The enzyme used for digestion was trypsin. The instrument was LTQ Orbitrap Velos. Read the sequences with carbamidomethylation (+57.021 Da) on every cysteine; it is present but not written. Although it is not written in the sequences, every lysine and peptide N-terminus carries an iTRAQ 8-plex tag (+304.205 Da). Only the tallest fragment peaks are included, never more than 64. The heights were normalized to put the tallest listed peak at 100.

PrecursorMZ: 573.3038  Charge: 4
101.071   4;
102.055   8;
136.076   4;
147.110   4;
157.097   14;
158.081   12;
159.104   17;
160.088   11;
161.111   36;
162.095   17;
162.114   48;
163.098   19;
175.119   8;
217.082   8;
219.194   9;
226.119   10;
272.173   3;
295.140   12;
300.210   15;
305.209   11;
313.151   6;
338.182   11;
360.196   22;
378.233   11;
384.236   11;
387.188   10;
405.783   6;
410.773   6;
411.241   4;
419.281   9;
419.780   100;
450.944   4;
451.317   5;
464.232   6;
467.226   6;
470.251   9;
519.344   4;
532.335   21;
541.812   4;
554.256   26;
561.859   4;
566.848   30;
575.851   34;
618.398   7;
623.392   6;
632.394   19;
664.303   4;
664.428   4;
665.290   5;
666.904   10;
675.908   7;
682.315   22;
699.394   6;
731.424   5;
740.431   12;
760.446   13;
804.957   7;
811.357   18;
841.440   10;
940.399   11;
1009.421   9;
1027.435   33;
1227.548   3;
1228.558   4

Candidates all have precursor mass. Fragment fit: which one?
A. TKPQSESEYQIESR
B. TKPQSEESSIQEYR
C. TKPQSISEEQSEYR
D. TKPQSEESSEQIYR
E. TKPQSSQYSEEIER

C, namely TKPQSISEEQSEYR.

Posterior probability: 99%
Peaks accounted for:
419.780: b2²⁺
575.851: b5²⁺
1027.435: y8
566.848: b5-H2O²⁺
554.256: y4
682.315: y5
532.335: b4²⁺
632.394: b6²⁺
811.357: y6
295.140: internal PQS-H2O
740.431: b8²⁺
338.182: y2
940.399: y7
226.119: internal PQ
666.904: b7-H2O²⁺
1009.421: y8-H2O
102.055: E immonium
175.119: y1
217.082: internal SE
675.908: b7²⁺
804.957: b9²⁺
410.773: b2-H2O²⁺
623.392: b6-H2O²⁺
313.151: internal PQS
467.226: y3
665.290: y5-NH3
731.424: b8-H2O²⁺
1228.558: y10 M+1
101.071: Q immonium
136.076: Y immonium
664.303: y5-H2O
1227.548: y10